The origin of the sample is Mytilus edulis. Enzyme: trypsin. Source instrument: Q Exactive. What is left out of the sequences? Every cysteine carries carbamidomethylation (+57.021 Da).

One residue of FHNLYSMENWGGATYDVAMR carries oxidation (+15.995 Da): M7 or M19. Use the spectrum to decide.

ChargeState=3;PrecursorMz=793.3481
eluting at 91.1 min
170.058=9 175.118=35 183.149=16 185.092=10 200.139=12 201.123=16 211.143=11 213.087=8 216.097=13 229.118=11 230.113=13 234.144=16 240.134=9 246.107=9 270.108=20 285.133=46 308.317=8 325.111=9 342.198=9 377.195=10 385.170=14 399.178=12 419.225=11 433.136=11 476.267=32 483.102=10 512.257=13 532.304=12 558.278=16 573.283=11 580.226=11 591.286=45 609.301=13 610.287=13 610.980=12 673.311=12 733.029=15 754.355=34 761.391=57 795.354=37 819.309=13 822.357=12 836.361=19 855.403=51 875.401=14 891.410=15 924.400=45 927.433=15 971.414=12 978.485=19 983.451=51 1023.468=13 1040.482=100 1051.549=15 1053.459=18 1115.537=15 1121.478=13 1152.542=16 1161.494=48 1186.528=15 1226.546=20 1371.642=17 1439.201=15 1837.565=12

The signal assigned to y7+ at 855.403, y9+ at 983.451 and y10+ at 1040.482 is compatible with M7 and not with M19. The site is M7: FHNLYSM[Oxidation]ENWGGATYDVAMR.

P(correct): 98%
Fragment matches: 175.12 y1+ | 377.20 y3+ | 476.27 y4+ | 591.29 y5+ | 754.36 y6+ | 855.40 y7+ | 983.45 y9+ | 1040.48 y10+ | 1226.55 y11+ | 285.13 b2+ | 399.18 b3+ | 512.26 b4+ | 573.28 y5-H2O+ | 1023.47 y10-NH3+ | 230.11 GAT internal